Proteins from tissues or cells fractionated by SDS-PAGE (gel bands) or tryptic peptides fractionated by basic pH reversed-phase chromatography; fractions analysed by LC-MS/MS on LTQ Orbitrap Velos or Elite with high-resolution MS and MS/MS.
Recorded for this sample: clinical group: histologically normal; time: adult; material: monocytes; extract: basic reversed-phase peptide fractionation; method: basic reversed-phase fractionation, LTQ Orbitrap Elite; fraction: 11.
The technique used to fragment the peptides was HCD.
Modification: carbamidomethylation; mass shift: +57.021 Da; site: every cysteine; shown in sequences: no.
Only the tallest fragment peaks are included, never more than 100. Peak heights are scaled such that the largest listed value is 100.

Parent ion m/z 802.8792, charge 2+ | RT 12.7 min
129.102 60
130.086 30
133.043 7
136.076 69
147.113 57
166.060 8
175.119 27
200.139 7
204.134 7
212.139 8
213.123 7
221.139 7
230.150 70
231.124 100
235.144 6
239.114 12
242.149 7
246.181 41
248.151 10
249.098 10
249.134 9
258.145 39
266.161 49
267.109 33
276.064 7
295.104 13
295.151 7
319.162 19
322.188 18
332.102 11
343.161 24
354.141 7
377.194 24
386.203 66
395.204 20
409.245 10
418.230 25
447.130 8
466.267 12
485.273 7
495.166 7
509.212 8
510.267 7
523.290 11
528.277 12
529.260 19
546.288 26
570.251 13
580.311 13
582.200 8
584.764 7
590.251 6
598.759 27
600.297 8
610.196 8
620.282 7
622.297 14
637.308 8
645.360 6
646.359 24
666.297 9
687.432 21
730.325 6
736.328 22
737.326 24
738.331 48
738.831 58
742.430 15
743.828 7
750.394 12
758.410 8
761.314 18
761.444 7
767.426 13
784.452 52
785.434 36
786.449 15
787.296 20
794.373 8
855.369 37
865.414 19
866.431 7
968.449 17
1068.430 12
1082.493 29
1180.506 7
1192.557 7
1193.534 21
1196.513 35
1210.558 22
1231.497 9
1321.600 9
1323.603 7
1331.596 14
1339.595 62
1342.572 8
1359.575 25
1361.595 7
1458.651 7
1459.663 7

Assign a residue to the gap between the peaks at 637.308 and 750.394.
Delta = 113.086; match: leucine or isoleucine (L/I) (residue mass 113.084).

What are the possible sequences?
KHEQNIDCGGGYVK, near certain, 99%

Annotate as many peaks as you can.
147.113 (y1), 246.181 (y2), 409.245 (y3), 466.267 (y4), 523.290 (y5), 580.311 (y6), 855.369 (y8), 968.449 (y9), 1082.493 (y10), 1210.558 (y11), 1339.595 (y12), 738.831 (y13^2), 266.161 (b2), 395.204 (b3), 637.308 (b5), 750.394 (b6), 865.414 (b7), 570.251 (b10^2), 1196.513 (b11), 598.759 (b11^2), 1359.575 (b12), 1458.651 (b13), 129.102 (y1-18), 130.086 (y1-17), 1193.534 (y11-17), 248.151 (b2-18), 249.134 (b2-17), 377.194 (b3-18), 620.282 (b5-17), 590.251 (b11-17^2), 794.373 (parent-17^2), 239.114 (int. HE-28), 249.098 (int. HE-18), 267.109 (int. HE), 276.064 (int. DC), 332.102 (int. CGGG), 343.161 (int. NID), 509.212 (int. HEQN), 133.043 (imm C(cam)), 136.076 (imm Y), 1459.663 (b13 13C)

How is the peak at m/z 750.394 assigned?
The peak at m/z 750.394 is the ion b6, which here means the first 6 residues (KHEQNI), charge 1+.

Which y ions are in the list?
y1, y2, y3, y4, y5, y6, y8, y9, y10, y11, y12 and y13.

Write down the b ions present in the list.
b2, b3, b5, b6, b7, b10, b11, b12 and b13.